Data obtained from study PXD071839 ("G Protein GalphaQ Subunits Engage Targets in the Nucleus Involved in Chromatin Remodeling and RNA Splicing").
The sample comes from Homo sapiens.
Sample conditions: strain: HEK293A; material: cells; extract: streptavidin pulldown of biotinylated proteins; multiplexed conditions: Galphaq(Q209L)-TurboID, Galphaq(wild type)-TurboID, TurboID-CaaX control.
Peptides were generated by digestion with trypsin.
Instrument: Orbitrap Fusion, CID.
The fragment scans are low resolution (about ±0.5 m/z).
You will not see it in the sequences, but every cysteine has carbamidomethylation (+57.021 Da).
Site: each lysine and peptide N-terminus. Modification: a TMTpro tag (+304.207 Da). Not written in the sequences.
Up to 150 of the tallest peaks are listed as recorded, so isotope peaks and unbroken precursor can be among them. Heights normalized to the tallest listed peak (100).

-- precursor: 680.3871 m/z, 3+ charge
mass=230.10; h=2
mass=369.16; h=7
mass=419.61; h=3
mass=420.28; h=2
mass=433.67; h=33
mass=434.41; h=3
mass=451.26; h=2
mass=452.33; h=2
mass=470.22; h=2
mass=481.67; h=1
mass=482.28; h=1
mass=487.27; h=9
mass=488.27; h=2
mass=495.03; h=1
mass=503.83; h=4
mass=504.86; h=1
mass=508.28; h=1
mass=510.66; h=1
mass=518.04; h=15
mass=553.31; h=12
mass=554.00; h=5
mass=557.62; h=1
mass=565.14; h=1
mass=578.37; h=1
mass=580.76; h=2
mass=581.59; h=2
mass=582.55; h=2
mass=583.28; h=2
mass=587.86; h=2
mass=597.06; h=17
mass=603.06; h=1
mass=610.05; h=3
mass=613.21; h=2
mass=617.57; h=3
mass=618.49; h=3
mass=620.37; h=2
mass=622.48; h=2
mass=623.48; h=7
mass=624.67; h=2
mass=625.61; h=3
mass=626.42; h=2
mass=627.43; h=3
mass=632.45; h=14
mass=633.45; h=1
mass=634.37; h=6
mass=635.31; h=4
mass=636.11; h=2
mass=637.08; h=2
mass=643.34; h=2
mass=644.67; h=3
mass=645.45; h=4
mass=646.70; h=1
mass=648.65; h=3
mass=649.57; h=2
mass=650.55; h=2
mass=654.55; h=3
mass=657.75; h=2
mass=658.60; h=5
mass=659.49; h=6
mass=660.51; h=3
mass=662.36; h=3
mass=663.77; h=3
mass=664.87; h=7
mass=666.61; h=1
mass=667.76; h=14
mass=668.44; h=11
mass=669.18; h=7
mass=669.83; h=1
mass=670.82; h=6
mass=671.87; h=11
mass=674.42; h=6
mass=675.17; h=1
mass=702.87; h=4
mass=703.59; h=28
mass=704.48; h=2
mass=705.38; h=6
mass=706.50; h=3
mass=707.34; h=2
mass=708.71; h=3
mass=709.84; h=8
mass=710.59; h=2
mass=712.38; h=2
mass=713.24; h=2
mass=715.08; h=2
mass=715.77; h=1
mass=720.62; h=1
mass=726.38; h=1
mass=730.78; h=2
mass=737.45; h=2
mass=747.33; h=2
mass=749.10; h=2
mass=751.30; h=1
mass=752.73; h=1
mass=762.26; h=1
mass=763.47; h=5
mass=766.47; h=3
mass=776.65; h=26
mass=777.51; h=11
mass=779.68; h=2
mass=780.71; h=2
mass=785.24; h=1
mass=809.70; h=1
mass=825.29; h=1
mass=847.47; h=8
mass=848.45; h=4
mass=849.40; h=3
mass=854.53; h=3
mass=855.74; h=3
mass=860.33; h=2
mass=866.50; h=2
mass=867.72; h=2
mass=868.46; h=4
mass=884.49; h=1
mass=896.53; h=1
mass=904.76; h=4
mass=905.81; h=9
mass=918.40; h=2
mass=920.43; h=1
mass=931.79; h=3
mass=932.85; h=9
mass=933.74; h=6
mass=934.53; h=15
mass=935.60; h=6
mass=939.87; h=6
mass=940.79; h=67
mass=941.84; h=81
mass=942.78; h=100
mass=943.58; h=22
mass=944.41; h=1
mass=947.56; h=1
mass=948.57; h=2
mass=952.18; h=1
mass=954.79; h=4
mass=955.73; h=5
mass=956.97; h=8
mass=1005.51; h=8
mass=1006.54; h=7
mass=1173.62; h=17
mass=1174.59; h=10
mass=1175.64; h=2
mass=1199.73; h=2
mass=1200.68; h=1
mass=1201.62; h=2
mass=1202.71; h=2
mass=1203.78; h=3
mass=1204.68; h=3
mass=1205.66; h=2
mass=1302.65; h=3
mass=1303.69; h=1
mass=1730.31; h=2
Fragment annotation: 487.27 -> y4+; 634.37 -> y5+ +F; 705.38 -> y6+ +A; 847.47 -> y8+ +AA; 934.53 -> y9+ +S; 1005.51 -> y10+ +A; 1173.62 -> y12+ +PA; 1302.65 -> y13+ +E; 866.50 -> b2+ +KE; 433.67 -> b2++; 518.04 -> b4++ +PA; 553.31 -> b5++ +A; 597.06 -> b6++ +S; 632.45 -> b7++ +A; 667.76 -> b8++ +A; 703.59 -> b9++ +A; 932.85 -> b13++; 470.22 -> y4-NH3+; 488.27 -> y4+ 13C; 706.50 -> y6+ 13C; 848.45 -> y8+ 13C; 1174.59 -> y12+ 13C; 1303.69 -> y13+ 13C
Possible identities: {"KEPAASAAAFPSQR": "almost certain"}
Molecular formula: C78[13C]14H149N21[15N]4O26; Calculated mass: 2038.1457 Da; Protein: Zinc finger protein 281 (ZNF281, Q9Y2X9); Protein's organism: Homo sapiens; Neutral mass: 2038.139 Da